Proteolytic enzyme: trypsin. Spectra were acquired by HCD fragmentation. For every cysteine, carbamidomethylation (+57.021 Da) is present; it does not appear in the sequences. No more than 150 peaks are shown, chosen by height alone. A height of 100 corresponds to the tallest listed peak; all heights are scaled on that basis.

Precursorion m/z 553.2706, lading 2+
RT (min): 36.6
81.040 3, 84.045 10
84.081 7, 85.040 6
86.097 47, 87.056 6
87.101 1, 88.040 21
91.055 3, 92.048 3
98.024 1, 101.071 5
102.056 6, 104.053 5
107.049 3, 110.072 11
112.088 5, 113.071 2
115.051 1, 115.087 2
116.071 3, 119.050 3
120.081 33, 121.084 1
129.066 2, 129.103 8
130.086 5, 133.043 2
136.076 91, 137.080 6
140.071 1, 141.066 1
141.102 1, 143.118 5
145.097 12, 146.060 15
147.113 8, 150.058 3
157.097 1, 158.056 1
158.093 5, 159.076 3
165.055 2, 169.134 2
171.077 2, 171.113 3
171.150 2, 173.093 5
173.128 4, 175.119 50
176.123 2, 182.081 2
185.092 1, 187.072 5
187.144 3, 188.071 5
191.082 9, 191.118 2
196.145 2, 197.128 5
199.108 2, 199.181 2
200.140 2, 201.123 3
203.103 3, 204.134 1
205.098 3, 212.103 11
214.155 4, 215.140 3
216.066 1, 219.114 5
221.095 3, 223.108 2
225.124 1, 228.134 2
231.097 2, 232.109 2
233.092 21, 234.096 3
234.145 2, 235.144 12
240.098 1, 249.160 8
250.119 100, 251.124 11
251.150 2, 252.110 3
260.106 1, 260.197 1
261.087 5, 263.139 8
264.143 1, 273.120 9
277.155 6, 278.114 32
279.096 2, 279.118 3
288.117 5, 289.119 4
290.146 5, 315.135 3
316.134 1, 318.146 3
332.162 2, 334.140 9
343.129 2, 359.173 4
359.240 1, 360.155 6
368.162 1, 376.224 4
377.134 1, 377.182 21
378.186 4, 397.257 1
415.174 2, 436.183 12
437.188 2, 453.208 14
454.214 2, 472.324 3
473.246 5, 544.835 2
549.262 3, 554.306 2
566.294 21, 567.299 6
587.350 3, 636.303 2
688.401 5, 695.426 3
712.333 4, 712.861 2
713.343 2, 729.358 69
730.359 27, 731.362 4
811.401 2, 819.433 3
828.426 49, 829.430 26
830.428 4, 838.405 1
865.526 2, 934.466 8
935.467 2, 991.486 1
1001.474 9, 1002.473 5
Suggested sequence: NYVYLYDR (0.99)
PTMs: none; Calculated monoisotopic mass: 1104.5240 Da; Precursor error: +2.4 ppm; Intensity explained: 64%; Observed mass: 1104.527 Da; Residues the ladder does not order: none
Fragment matches:
  250.119 a2
  136.076 Imm-Y
  729.358 y5
  175.119 y1
  828.426 y6
  86.097 Imm-L/I
  278.114 b2
  730.359 y5 isotope
  829.430 y6 isotope
  88.040 Imm-D
  377.182 b3
  566.294 y4
  453.208 y3
  235.144 int. YV-CO
  436.183 y3-NH3
  251.124 a2 isotope
  273.120 y2-NH3
  249.160 int. YL-CO
  263.139 int. YV
  567.299 y4 isotope
  137.080 Imm-Y isotope
  87.056 a1
  277.155 int. YL
  360.155 b3-NH3
  261.087 b2-NH3
  158.093 y1-NH3
  112.088 Imm-R-NH3
  290.146 y2
  359.173 b3-H2O
  731.362 y5 2nd isotope
  378.186 b3 isotope
  830.428 y6 2nd isotope
  376.224 int. VYL
  712.333 y5-NH3
  549.262 y4-NH3
  279.118 b2 isotope
  279.096 int. YD
  176.123 y1 isotope
  454.214 y3 isotope
  811.401 y6-NH3
  437.188 y3-NH3 isotope
  713.343 y5-NH3 isotope
  636.303 b5-NH3
  87.101 Imm-L/I isotope
  264.143 int. YV isotope
  260.106 b2-H2O
  991.486 y7